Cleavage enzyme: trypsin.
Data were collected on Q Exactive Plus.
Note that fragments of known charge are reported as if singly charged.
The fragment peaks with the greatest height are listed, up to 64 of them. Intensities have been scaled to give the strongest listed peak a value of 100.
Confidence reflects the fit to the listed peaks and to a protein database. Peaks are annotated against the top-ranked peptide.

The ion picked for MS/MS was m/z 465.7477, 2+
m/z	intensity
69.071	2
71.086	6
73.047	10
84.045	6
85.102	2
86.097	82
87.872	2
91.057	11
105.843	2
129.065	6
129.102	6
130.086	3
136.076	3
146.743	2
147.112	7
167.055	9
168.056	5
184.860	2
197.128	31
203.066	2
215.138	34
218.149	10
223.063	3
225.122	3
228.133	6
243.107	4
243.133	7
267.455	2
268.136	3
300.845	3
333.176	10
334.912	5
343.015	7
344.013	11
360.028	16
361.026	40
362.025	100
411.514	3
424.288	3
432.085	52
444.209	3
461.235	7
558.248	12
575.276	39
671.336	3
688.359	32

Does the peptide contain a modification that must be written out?
Nope.

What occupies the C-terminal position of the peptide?
K, that is, lysine.

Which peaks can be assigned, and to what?
- 86.097: imm(L/I)
- 575.276: y(5)
- 215.138: a(2)
- 688.359: y(6)
- 558.248: y(5)-NH3
- 218.149: y(2)
- 333.176: y(3)
- 461.235: y(4)
- 147.112: y(1)
- 243.133: b(2)
- 84.045: imm(E-H2O)
- 129.102: y(1)-H2O
- 228.133: internal-LN
- 243.107: internal-NQ
- 130.086: y(1)-NH3
- 444.209: y(4)-NH3
- 671.336: y(6)-NH3
- 225.122: b(2)-H2O

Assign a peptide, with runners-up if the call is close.
1. EILNQDAK (high, 99%)